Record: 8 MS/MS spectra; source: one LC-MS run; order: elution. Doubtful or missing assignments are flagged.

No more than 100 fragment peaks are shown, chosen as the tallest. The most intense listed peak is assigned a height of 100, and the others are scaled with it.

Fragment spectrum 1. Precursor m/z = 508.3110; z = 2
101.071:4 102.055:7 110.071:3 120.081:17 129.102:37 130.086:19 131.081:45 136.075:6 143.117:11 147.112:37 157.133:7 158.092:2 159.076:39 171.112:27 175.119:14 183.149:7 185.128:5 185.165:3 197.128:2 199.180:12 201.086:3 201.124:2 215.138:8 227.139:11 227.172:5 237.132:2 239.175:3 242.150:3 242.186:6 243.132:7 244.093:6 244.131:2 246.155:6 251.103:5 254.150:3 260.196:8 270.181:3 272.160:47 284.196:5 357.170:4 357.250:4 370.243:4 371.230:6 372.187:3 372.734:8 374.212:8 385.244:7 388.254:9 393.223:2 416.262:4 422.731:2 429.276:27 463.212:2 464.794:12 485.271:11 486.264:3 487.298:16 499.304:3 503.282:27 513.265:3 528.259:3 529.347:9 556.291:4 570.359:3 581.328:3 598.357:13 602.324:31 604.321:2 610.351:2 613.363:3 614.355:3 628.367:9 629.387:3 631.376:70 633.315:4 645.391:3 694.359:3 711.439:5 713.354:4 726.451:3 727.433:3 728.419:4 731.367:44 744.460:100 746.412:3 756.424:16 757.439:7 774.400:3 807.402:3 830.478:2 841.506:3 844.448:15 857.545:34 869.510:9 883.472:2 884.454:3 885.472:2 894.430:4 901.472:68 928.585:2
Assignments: 147.11 [y(1) +K], 260.20 [y(2) +I], 388.25 [y(3) +Q], 503.28 [y(4) +D], 631.38 [y(5) +K], 744.46 [y(6) +L], 372.73 [y(6) 2+], 857.55 [y(7) +I], 429.28 [y(7) 2+], 928.59 [y(8) +A], 464.79 [y(8) 2+], 159.08 [b(2) +SA], 272.16 [b(3) +I], 385.24 [b(4) +L], 628.37 [b(6) +KD], 756.42 [b(7) +Q], 869.51 [b(8) +I], 129.10 [y(1)-H2O], 130.09 [y(1)-NH3], 242.19 [y(2)-H2O], 370.24 [y(3)-H2O], 371.23 [y(3)-NH3], 485.27 [y(4)-H2O], 613.36 [y(5)-H2O], 614.36 [y(5)-NH3], 726.45 [y(6)-H2O], 727.43 [y(6)-NH3], 254.15 [b(3)-H2O], 610.35 [b(6)-H2O], 131.08 [a(2)], 357.25 [a(4)], 499.30 [precursor-H2O 2+], 157.13 [int(AI-CO)], 185.13 [int(AI)], 242.15 [int(QI)], 244.09 [int(DQ)], 244.13 [int(KD)], 372.19 [int(KDQ)], 101.07 [Imm-Q]
Leading candidate: SAILKDQIK [very strong, 99%]
Cleavages seen: 8 of 8

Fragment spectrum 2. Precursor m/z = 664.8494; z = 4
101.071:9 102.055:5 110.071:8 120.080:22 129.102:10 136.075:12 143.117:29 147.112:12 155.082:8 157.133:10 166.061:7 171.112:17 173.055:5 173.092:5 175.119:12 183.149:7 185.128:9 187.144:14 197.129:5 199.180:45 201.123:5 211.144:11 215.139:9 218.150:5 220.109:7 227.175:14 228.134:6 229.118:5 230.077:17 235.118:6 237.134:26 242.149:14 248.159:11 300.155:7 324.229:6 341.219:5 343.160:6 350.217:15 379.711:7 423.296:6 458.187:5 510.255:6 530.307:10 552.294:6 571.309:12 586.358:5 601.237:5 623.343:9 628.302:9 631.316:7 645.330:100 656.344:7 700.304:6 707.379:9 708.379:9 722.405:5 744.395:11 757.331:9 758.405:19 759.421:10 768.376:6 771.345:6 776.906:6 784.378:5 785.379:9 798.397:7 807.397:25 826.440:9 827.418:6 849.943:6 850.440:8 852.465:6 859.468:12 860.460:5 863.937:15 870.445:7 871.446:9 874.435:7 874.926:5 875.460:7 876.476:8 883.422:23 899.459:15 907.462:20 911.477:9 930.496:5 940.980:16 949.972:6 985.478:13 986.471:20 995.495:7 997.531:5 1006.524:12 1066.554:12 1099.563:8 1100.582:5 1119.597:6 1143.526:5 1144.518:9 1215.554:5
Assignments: 175.12 [y(1) +R], 530.31 [y(5)], 645.33 [y(6) +N[+0.9840]], 758.41 [y(7) +I], 379.71 [y(7) 2+], 859.47 [y(8) +T], 930.50 [y(9) +A], 237.13 [b(2) +VH], 350.22 [b(3) +I], 628.30 [b(5) +YD], 807.40 [b(14) 2+], 863.94 [b(15) 2+ +L], 899.46 [b(16) 2+ +A], 949.97 [b(17) 2+ +T], 1006.52 [b(18) 2+ +I], 798.40 [b(14)-H2O 2+], 940.98 [b(17)-H2O 2+], 242.15 [int(GLA)], 101.07 [Imm-Q], 102.06 [Imm-E], 110.07 [Imm-H], 136.08 [Imm-Y]
Leading candidate: VHIYDLSQDRIESGLATIN[+0.9840]GNLAR [strong, 85%]
Cleavages seen: 10 of 23

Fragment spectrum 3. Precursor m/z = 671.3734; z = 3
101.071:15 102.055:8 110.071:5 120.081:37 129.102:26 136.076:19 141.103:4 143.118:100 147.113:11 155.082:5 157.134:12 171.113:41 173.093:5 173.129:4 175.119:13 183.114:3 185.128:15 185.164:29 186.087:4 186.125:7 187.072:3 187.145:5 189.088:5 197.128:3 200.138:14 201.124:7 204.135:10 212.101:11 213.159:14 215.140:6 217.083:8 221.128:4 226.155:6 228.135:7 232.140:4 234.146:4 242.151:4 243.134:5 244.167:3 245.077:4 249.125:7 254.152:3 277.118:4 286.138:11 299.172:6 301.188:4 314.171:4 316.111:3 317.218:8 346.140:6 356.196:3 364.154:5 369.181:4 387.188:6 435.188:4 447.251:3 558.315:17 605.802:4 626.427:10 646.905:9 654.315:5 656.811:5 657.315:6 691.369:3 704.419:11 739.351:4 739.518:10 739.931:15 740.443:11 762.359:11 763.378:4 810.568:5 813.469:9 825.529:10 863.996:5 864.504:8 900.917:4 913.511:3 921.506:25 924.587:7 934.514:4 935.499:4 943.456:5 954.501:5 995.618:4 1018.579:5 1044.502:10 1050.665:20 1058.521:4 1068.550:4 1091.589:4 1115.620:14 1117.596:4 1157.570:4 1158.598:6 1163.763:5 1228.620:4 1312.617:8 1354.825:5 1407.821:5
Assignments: 147.11 [y(1) +K], 204.14 [y(2) +G], 317.22 [y(3) +I], 825.53 [y(8)], 1050.67 [y(10) +PK], 1163.76 [y(11) +L], 646.91 [y(12) 2+ +E], 1407.82 [y(13) +N[+0.9840]], 704.42 [y(13) 2+], 739.93 [y(14) 2+ +A], 813.47 [y(15) 2+ +F], 864.00 [y(16) 2+ +T], 921.51 [y(17) 2+ +D], 171.11 [b(2) +AV], 286.14 [b(3) +D], 387.19 [b(4) +T], 129.10 [y(1)-H2O], 186.13 [y(2)-H2O], 369.18 [b(4)-H2O], 143.12 [a(2)], 299.17 [int(QIG)], 346.14 [int(DTF-H2O)], 364.15 [int(DTF)], 435.19 [int(DTFA)], 101.07 [Imm-Q], 102.06 [Imm-E], 120.08 [Imm-F], 864.50 [y(16) 2+ isotope]
Leading candidate: AVDTFAN[+0.9840]ELPKPVLAQIGK [very strong, 98%]
Cleavages seen: 12 of 18 | Protein match: Glycosyltransferase (pssE, Q1MD34)

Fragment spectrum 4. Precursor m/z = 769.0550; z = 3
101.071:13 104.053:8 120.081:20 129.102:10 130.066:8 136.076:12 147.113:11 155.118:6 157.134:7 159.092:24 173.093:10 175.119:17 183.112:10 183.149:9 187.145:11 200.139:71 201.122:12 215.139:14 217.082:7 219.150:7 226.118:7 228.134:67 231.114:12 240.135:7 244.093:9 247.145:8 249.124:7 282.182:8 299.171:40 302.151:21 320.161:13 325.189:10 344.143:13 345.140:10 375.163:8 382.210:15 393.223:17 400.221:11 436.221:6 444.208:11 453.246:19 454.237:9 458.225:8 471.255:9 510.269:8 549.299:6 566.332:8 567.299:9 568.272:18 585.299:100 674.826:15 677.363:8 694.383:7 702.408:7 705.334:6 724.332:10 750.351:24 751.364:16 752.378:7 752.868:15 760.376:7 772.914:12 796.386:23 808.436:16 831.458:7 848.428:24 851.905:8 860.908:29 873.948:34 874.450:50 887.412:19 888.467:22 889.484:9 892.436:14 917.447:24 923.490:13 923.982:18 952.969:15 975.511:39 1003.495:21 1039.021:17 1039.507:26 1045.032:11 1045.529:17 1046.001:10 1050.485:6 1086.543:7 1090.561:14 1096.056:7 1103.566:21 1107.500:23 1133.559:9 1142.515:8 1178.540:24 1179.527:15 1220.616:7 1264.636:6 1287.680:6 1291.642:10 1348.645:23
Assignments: 175.12 [y(1) +R], 393.22 [y(3) +AF], 750.35 [y(8)], 887.41 [y(9) +H], 444.21 [y(9) 2+], 1050.49 [y(10) +Y], 1107.50 [y(11) +G], 1178.54 [y(12) +A], 1348.65 [y(14) +GI], 674.83 [y(14) 2+], 752.87 [y(16) 2+ +GV], 796.39 [y(17) 2+ +S], 860.91 [y(18) 2+ +E], 917.45 [y(19) 2+ +I], 952.97 [y(20) 2+ +A], 1003.50 [y(21) 2+ +T], 1039.02 [y(22) 2+ +A], 228.13 [b(2) +NL], 299.17 [b(3) +A], 400.22 [b(4) +T], 471.26 [b(5) +A], 851.91 [y(18)-H2O 2+], 1086.54 [y(23)-H2O 2+], 382.21 [b(4)-H2O], 453.25 [b(5)-H2O], 454.24 [b(5)-NH3], 566.33 [b(6)-H2O], 200.14 [a(2)], 173.09 [int(AT)], 217.08 [int(ES)], 244.09 [int(AGD)], 120.08 [Imm-F], 136.08 [Imm-Y]
Leading candidate: NLATAIESGVGIAGYHGGAGDAFR picked at isotope +1 [very strong, 99%]
Cleavages seen: 15 of 23

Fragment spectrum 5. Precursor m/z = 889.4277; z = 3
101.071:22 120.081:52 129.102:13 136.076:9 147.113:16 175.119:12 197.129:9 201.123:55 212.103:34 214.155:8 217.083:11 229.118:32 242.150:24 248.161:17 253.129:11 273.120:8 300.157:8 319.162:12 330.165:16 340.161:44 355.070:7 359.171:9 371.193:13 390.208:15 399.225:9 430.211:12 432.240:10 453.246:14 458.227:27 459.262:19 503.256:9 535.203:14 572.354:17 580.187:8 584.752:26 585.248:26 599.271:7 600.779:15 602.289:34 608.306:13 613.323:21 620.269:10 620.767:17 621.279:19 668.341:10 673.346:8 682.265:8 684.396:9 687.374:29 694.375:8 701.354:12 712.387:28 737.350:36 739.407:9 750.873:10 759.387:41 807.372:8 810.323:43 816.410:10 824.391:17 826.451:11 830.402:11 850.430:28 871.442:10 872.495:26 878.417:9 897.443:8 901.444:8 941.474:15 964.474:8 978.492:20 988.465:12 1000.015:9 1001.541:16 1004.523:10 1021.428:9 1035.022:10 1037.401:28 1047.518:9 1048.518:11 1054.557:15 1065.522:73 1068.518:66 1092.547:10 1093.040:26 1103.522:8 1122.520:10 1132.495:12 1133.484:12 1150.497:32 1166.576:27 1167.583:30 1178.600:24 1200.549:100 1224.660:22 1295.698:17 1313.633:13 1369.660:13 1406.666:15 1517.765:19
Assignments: 175.12 [y(1) +R], 390.21 [y(4) +GAS], 602.29 [y(6) +PD], 701.35 [y(7) +V], 830.40 [y(8) +E], 901.44 [y(9) +A], 988.47 [y(10) +S], 1200.55 [y(12) +PD], 600.78 [y(12) 2+], 1313.63 [y(13) +L], 535.20 [b(4)], 682.27 [b(5) +F], 810.32 [b(6) +Q], 1021.43 [b(8) +PN], 1150.50 [b(9)-H2O], 300.16 [int(AEV)], 340.16 [int(QPN)], 359.17 [int(PNF)], 430.21 [int(PNFA)], 599.27 [int(PDSAEV)], 101.07 [Imm-Q], 120.08 [Imm-F]
Leading candidate: C[+57.0215]M[+15.9949]QVFQPNFALLPDSAEVPDGASR picked at isotope +1 [strong, 90%]
Cleavages seen: 13 of 23

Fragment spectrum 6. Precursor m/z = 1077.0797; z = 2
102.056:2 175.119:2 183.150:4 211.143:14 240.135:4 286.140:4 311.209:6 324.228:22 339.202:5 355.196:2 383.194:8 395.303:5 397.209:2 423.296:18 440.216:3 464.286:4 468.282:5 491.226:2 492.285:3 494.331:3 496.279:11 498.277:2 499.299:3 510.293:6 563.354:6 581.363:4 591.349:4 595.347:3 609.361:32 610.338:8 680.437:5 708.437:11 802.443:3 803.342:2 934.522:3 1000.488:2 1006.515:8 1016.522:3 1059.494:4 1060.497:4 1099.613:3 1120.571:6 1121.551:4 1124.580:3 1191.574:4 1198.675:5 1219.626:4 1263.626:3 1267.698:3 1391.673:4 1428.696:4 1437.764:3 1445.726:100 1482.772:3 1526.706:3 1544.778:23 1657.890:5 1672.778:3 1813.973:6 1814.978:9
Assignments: 1006.52 [y(9)], 1120.57 [y(10) +N], 1219.63 [y(11) +V], 1445.73 [y(13) +PE], 1544.78 [y(14) +V], 1657.89 [y(15) +I], 286.14 [b(3) +ADV], 383.19 [b(4) +P], 496.28 [b(5) +L], 609.36 [b(6) +I], 708.44 [b(7) +V], 934.52 [b(9) +PE], 1428.70 [y(13)-NH3], 591.35 [b(6)-H2O], 355.20 [a(4)], 468.28 [a(5)], 581.36 [a(6)], 680.44 [a(7)], 183.15 [int(PL-CO)], 211.14 [int(PL)], 324.23 [int(PLI)], 397.21 [int(PDAI)], 423.30 [int(VPLI)], 440.22 [int(PEVN)], 102.06 [Imm-E]
Leading candidate: ADVPLIVPEVNPDAISQFTK [strong, 90%]
Cleavages seen: 8 of 19

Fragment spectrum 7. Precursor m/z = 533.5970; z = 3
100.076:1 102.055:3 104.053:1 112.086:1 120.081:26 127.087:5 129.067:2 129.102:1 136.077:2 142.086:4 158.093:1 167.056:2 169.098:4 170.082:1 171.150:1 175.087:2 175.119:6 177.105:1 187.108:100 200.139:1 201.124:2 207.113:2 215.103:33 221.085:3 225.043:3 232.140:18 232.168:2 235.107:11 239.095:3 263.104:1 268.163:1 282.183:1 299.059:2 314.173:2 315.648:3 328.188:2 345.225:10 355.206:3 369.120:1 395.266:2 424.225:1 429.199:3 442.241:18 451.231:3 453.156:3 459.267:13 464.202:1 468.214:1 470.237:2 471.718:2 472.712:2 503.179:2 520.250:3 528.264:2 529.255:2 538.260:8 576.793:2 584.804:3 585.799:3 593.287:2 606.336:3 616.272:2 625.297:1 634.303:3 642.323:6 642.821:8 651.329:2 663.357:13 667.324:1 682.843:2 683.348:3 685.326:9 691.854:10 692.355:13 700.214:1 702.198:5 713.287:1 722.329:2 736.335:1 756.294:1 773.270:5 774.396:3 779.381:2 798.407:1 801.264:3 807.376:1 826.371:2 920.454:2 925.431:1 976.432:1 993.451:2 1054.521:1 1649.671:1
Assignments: -
Leading candidate: no peptide assigned

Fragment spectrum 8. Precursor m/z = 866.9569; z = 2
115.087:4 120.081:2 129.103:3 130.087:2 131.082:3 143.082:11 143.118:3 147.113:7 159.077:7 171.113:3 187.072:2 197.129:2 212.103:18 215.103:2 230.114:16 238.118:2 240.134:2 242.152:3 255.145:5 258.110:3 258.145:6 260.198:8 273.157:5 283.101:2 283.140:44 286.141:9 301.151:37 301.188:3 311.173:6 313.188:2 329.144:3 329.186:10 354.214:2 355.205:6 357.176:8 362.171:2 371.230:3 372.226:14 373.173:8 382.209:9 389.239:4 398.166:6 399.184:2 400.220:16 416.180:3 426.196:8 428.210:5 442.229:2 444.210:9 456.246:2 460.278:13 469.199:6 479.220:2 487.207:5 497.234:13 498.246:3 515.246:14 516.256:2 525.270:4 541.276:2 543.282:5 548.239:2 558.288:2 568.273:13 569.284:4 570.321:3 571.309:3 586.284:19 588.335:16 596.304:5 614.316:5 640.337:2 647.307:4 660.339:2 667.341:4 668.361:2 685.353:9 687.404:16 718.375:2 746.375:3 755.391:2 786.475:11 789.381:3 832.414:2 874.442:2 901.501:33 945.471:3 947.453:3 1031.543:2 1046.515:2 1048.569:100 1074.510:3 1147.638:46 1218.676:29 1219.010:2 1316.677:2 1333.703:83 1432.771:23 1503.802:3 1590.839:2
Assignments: 147.11 [y(1) +K], 260.20 [y(2) +L], 389.24 [y(3) +E], 460.28 [y(4) +A], 588.34 [y(5) +Q], 687.40 [y(6) +V], 786.48 [y(7) +V], 901.50 [y(8) +D], 1048.57 [y(9) +F], 1147.64 [y(10) +V], 1218.68 [y(11) +A], 1333.70 [y(12) +D], 1432.77 [y(13) +V], 1503.80 [y(14) +A], 1590.84 [y(15) +S], 143.08 [b(2) +AA], 230.11 [b(3) +S], 301.15 [b(4) +A], 400.22 [b(5) +V], 515.25 [b(6) +D], 586.28 [b(7) +A], 685.35 [b(8) +V], 832.41 [b(9) +F], 947.45 [b(10) +D], 1046.52 [b(11) +V], 129.10 [y(1)-H2O], 130.09 [y(1)-NH3], 371.23 [y(3)-H2O], 570.32 [y(5)-H2O], 571.31 [y(5)-NH3], 1031.54 [y(9)-NH3], 1316.68 [y(12)-NH3], 212.10 [b(3)-H2O], 283.14 [b(4)-H2O], 382.21 [b(5)-H2O], 497.23 [b(6)-H2O], 568.27 [b(7)-H2O], 115.09 [a(2)], 273.16 [a(4)], 372.23 [a(5)], 558.29 [a(7)], 131.08 [int(AS-CO)], 143.12 [int(AV-CO)], 159.08 [int(AS)], 171.11 [int(AV)], 187.07 [int(DA)], 215.10 [int(VD)], 240.13 [int(SAV-H2O)], 258.15 [int(SAV)], 286.14 [int(AVD)], 329.14 [int(QAE)], 357.18 [int(AVDA)], 362.17 [int(VFD)], 373.17 [int(SAVD)], 442.23 [int(DVVQ)], 120.08 [Imm-F]
Leading candidate: AASAVDAVFDVVQAELK [very strong, 99%]
Cleavages seen: 15 of 16

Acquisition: The protease used was trypsin. Instrument used: Orbitrap Exploris 480. Fragmentation used: HCD.